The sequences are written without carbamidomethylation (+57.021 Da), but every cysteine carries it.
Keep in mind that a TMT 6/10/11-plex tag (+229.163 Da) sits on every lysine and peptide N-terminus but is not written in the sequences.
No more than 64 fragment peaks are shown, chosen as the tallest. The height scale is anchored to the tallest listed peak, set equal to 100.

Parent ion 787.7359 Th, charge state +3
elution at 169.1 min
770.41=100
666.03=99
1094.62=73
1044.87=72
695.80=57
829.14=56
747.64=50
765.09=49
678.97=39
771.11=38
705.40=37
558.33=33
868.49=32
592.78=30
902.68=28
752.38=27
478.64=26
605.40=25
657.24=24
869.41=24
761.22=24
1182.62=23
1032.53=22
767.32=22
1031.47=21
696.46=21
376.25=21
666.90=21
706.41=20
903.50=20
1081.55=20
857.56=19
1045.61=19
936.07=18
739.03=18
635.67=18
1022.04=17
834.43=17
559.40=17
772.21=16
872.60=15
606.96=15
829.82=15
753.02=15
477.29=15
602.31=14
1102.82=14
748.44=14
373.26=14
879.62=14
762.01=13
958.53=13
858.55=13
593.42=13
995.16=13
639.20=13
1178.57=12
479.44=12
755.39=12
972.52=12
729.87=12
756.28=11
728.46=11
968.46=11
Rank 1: IVSGAAETDQEYYFGQVVR - 0.90
Modified residues: only the fixed ones
Monoisotopic mass: 2360.1851 Da
Precursor error: +0.3 ppm
Explained intensity: 34%
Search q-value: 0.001
Protein's organism: Mus musculus
Residues whose order the peaks leave open: I1-A6, D9-E11, G15-Q16, V18-R19
Ions assigned:
770.41=100 <none>
666.03=99 <b11++>
1094.62=73 <none>
1044.87=72 <b17++>
695.80=57 <none>
829.14=56 <b13++>
747.64=50 <b12++>
765.09=49 <none>
678.97=39 <none>
771.11=38 <none>
705.40=37 <y6>
558.33=33 <y5>
868.49=32 <y7>
592.78=30 <none>
902.68=28 <b14++>
752.38=27 <none>
478.64=26 <none>
605.40=25 <none>
657.24=24 <none>
869.41=24 <none>
761.22=24 <none>
1182.62=23 <none>
1032.53=22 <none>
767.32=22 <none>
1031.47=21 <y8>
696.46=21 <none>
376.25=21 <none>
666.90=21 <none>
706.41=20 <y6 isotope>
903.50=20 <none>
1081.55=20 <none>
857.56=19 <b7>
1045.61=19 <none>
936.07=18 <none>
739.03=18 <none>
635.67=18 <none>
1022.04=17 <none>
834.43=17 <none>
559.40=17 <none>
772.21=16 <none>
872.60=15 <none>
606.96=15 <none>
829.82=15 <none>
753.02=15 <y12++>
477.29=15 <none>
602.31=14 <none>
1102.82=14 <none>
748.44=14 <none>
373.26=14 <y3>
879.62=14 <none>
762.01=13 <none>
958.53=13 <b8>
858.55=13 <b7 isotope>
593.42=13 <none>
995.16=13 <b16++>
639.20=13 <none>
1178.57=12 <none>
479.44=12 <none>
755.39=12 <none>
972.52=12 <none>
729.87=12 <none>
756.28=11 <none>
728.46=11 <b6>
968.46=11 <none>

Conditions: The sample is from Mus musculus. The digest was prepared with trypsin. Spectra were recorded on Orbitrap Fusion Lumos using CID fragmentation. Fragments were measured at unit resolution, so match them within 0.5 m/z.